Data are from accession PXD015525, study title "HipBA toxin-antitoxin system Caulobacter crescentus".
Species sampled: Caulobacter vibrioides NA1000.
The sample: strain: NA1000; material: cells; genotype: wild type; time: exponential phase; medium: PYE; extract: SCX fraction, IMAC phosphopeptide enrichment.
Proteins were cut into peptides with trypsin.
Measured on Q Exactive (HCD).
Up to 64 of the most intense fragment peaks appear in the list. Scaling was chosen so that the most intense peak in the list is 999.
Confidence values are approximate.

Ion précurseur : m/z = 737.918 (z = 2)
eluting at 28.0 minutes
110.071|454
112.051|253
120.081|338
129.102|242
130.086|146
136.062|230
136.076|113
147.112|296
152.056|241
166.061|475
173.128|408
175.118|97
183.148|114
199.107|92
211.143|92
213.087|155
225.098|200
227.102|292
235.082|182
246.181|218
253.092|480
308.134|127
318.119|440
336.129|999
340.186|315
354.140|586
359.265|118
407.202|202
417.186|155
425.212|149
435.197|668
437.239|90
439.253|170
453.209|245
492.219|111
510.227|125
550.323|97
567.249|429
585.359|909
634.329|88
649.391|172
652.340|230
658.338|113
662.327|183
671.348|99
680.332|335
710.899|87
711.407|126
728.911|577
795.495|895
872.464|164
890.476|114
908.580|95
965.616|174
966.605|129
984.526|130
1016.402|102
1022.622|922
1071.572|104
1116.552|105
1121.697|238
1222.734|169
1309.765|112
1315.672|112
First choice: (fo)-HSTVGGLPLPELVK
Reliability: 0.90
PTMs: formylation on the N-terminus | Chemical formula: C67H111N17O20 | Calculated mass: 1473.8191 Da | Explained intensity: 76% | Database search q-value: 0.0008 | Protein match: Malate dehydrogenase (mdh, B8GVT2) | Location: 186-199 | Order not shown by the fragments: P8-L9, P10-E11
What each peak is:
110.071|454 [Imm-H]
112.051|253 [unknown]
120.081|338 [unknown]
129.102|242 [y1-H2O+]
130.086|146 [y1-NH3+]
136.062|230 [unknown]
136.076|113 [unknown]
147.112|296 [y1+]
152.056|241 [unknown]
166.061|475 [b1+]
173.128|408 [unknown]
175.118|97 [unknown]
183.148|114 [int LP-CO]
199.107|92 [int PE-CO]
211.143|92 [int LP]
213.087|155 [unknown]
225.098|200 [a2+]
227.102|292 [int PE]
235.082|182 [b2-H2O+]
246.181|218 [y2+]
253.092|480 [b2+]
308.134|127 [unknown]
318.119|440 [unknown]
336.129|999 [b3-H2O+]
340.186|315 [int LPE]
354.140|586 [b3+]
359.265|118 [y3+]
407.202|202 [unknown]
417.186|155 [unknown]
425.212|149 [a4+]
435.197|668 [b4-H2O+]
437.239|90 [int PLPE]
439.253|170 [int PELV]
453.209|245 [b4+]
492.219|111 [b5-H2O+]
510.227|125 [b5+]
550.323|97 [int PLPEL]
567.249|429 [b6+]
585.359|909 [y5+]
634.329|88 [unknown]
649.391|172 [int PLPELV]
652.340|230 [a7+]
658.338|113 [unknown]
662.327|183 [b7-H2O+]
671.348|99 [unknown]
680.332|335 [b7+]
710.899|87 [unknown]
711.407|126 [unknown]
728.911|577 [precursor-H2O++]
795.495|895 [y7+]
872.464|164 [b9-H2O+]
890.476|114 [b9+]
908.580|95 [y8+]
965.616|174 [unknown]
966.605|129 [unknown]
984.526|130 [unknown]
1016.402|102 [unknown]
1022.622|922 [y10+]
1071.572|104 [unknown]
1116.552|105 [b11+]
1121.697|238 [y11+]
1222.734|169 [y12+]
1309.765|112 [y13+]
1315.672|112 [unknown]